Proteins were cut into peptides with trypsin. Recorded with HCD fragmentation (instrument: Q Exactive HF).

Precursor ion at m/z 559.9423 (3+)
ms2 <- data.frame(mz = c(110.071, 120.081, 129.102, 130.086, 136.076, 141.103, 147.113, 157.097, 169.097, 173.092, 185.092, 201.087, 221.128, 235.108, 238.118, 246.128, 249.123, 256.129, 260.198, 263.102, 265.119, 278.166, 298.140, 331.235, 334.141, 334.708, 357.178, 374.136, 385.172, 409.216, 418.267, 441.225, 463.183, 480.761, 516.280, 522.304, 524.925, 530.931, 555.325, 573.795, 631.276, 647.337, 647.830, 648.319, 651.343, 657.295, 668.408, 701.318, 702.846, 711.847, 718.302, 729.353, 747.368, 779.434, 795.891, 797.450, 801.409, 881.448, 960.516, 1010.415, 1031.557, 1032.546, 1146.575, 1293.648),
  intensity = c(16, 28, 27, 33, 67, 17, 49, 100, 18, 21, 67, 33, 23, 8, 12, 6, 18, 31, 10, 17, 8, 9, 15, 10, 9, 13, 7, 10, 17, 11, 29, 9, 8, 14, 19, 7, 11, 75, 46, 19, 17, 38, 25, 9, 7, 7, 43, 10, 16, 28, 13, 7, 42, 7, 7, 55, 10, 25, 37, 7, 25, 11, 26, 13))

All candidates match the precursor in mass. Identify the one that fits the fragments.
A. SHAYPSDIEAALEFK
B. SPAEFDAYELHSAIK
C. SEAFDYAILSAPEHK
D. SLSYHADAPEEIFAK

The answer is B.

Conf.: 99%
Peak identities: y1 (147.113), y2 (260.198), y3 (331.235), y4 (418.267), y5 (555.325), y5++ (278.166), y6 (668.408), y6++ (334.708), y7 (797.450), y8 (960.516), y8++ (480.761), y9 (1031.557), y9++ (516.280), y10 (1146.575), y10++ (573.795), y11 (1293.648), y12++ (711.847), y13++ (747.368), y14++ (795.891), y14+++ (530.931), b2 (185.092), b3 (256.129), b4 (385.172), b7 (718.302), b9 (1010.415), y1-H2O (129.102), y1-NH3 (130.086), y7-H2O (779.434), y12-H2O++ (702.846), b3-H2O (238.118), a2 (157.097), a4 (357.178), internal-PA-CO (141.103), internal-PA (169.097), internal-AE-CO (173.092), internal-AE (201.087), internal-AY (235.108), internal-FD (263.102), internal-PAE (298.140), internal-FDA (334.141), internal-AEFD (463.183), internal-PAEFDA (631.276), Imm-H (110.071), Imm-F (120.081), Imm-Y (136.076)